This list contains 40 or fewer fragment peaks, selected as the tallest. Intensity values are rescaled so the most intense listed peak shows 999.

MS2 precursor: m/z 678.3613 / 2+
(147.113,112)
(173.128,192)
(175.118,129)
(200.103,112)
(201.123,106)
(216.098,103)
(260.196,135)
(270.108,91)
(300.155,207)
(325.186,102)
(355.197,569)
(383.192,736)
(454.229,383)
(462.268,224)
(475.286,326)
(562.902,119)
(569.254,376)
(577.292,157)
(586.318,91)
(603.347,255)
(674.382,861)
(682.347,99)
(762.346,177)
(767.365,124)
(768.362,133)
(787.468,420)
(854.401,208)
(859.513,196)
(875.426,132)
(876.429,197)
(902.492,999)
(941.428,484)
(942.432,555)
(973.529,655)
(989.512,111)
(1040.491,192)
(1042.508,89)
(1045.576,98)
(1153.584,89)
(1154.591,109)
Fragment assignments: 147.113 [y1], 200.103 [internal AQ], 216.098 [internal QS], 260.196 [y2], 270.108 [b3], 300.155 [internal LAD], 355.197 [a4], 383.192 [b4], 454.229 [b5], 475.286 [y4], 569.254 [b6], 586.318 [y5-NH3], 603.347 [y5], 674.382 [y6], 787.468 [y7], 902.492 [y8], 973.529 [y9]
Call: (-17.03)-QSALADIAQSQLK
Chance of being right: 0.99
Mods: cyclisation to pyroglutamate on the N-terminus
Chemical formula: C58H98N16O21
Mass error: -0.9 ppm
Bonds covered: 9 of 12
Protein: Mediator of RNA polymerase II transcription subunit 21 (MED21, Q13503)
Location: 119-131
Taxon: Homo sapiens
Order not fixed by the main ion series: Q1-A3, S10-Q11

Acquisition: The origin of the sample is Homo sapiens. Conditions of this sample: strain: NB4; material: cells; medium: RPMI-1640; method: label-free nanoLC-MS/MS, Q Exactive, Top10 HCD. These are HCD spectra.